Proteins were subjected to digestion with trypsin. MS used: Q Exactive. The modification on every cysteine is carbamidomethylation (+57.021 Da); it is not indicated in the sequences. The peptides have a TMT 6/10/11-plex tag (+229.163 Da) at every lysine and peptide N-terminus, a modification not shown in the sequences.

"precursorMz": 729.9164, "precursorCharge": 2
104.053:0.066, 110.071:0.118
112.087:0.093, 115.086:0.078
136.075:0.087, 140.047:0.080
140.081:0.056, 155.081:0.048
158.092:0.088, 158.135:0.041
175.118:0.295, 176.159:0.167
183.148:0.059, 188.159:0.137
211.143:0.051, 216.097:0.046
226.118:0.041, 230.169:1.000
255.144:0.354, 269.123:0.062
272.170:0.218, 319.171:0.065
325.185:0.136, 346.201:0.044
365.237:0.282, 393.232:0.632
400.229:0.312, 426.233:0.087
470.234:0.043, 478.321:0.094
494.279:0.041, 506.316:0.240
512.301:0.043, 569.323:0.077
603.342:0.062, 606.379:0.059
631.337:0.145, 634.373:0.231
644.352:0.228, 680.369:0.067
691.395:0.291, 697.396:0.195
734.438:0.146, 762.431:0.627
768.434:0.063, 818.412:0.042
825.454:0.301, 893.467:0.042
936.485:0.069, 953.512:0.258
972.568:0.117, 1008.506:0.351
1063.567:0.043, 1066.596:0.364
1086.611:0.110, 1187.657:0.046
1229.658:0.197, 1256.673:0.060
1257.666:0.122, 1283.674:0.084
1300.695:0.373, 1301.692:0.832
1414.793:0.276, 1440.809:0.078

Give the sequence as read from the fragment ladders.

A neutral mass of 1457.818 Da follows from the precursor at m/z 729.9164 with charge 2+.

y series, read from the C-terminus, beginning at water plus a proton (19.018):
y1 175.118: +156.100 = R
y2 272.170: +97.052 = P
y? 697.396: +425.226 = a gap (residues unknown)
y? 768.434: +71.038 = A
y? 825.454: +57.020 = G
y? 953.512: +128.058 = Q
y? 1066.596: +113.084 = L/I
What remains between the final y ion and the whole peptide (MH+)? 392.23 = Y with the terminal +229.16

Reading the b ions from the N-terminus, with a proton (1.007) as the start:
b1 393.232: +392.225 = Y with the terminal +229.16
b2 506.316: +113.084 = L/I
b3 634.373: +128.057 = Q
b4 691.395: +57.022 = G
b5 762.431: +71.036 = A
b7 972.568: +210.137 = a mass that would fit L/I + P
b8 1086.611: +114.043 = N
b9 1187.657: +101.046 = T
The whole peptide (MH+ - H2O) lies 253.16 above the last b ion, matching a mass that would fit P + R

Putting the steps together: YLQGA<gap 210.137>NTPR. This is not a full sequence. L is written for L/I.

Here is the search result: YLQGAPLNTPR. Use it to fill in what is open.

PL accounts for the 210.137 gap (calc. 210.137).
Calculated mass 1457.819 Da; observed 1457.818 Da.

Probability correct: 0.99
Explained peaks: {"Imm-R-NH3": 112.087, "Imm-Y": 136.075, "y1-NH3+": 158.092, "y1+": 175.118, "internal PL-CO": 183.148, "internal PL": 211.143, "internal NT": 216.097, "internal GAP": 226.118, "cleaved tag": 230.169, "y2-NH3+": 255.144, "y2+": 272.170, "internal PLN": 325.185, "a1+": 365.237, "b1+": 393.232, "internal PLNT": 426.233, "y4-NH3+": 470.234, "a2+": 478.321, "b2+": 506.316, "a3+": 606.379, "b3+": 634.373, "y6-NH3+": 680.369, "b4+": 691.395, "y6+": 697.396, "a5+": 734.438, "b5+": 762.431, "y7+": 768.434, "y8+": 825.454, "y9-NH3+": 936.485, "y9+": 953.512, "b7+": 972.568, "y10+": 1066.596, "b8+": 1086.611, "b9+": 1187.657}